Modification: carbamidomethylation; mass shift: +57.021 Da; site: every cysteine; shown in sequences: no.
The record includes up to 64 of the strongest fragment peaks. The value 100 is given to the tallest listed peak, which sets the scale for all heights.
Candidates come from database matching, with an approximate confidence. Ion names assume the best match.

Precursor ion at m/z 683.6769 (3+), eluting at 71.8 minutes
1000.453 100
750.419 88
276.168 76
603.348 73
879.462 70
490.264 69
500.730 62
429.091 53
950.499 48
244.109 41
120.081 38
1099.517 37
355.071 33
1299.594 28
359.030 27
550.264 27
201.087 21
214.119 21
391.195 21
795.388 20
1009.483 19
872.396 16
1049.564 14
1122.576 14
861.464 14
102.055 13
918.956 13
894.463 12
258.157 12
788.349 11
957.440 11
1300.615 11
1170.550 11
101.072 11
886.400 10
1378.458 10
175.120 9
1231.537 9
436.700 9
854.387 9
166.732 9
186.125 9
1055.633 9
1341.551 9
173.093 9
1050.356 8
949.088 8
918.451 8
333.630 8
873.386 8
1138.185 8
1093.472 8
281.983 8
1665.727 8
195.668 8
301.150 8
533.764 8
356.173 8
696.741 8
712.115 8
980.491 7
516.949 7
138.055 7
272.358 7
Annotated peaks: y1 +R = 175.120, y2 +T = 276.168, y3 +D = 391.195, y4 +V = 490.264, y5 +I = 603.348, y6 +F = 750.419, y7 +E = 879.462, y8 +A = 950.499, y9 +V = 1049.564, y16++ = 918.451, b2 +(+43.01)-GL = 214.119, b3 +S = 301.150, b8 = 872.396, b8++ = 436.700, b9 +Q = 1000.453, b9++ = 500.730, b10 +V = 1099.517, b10++ = 550.264, b11 +A = 1170.550, b12 +E = 1299.594, y2-H2O = 258.157, b8-H2O = 854.387, a2 = 186.125, int(AE-CO) = 173.093, int(AE) = 201.087, immonium Q = 101.072, immonium E = 102.055, immonium F = 120.081, y16++ M+1 = 918.956
Interpretation: (+43.01)-GLSEGHTFQVAEFIVDTR - 99%
Monoisotopic mass: 2047.9963 Da; Precursor mass error: +6.1 ppm; Share of listed intensity explained: 67%; Protein: Filamin-C (FLNC, Q14315); Residues: 2050-2067; Protein's organism: Homo sapiens; Stretches of unproven order: G1-L2, E4-F8

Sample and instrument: The sample was obtained from Homo sapiens. Recorded for this sample: clinical group: histologically normal; time: adult; material: heart; extract: basic reversed-phase peptide fractionation; method: basic reversed-phase fractionation, LTQ Orbitrap Velos; fraction: 24. Proteolysis: trypsin. The method of fragmentation was HCD.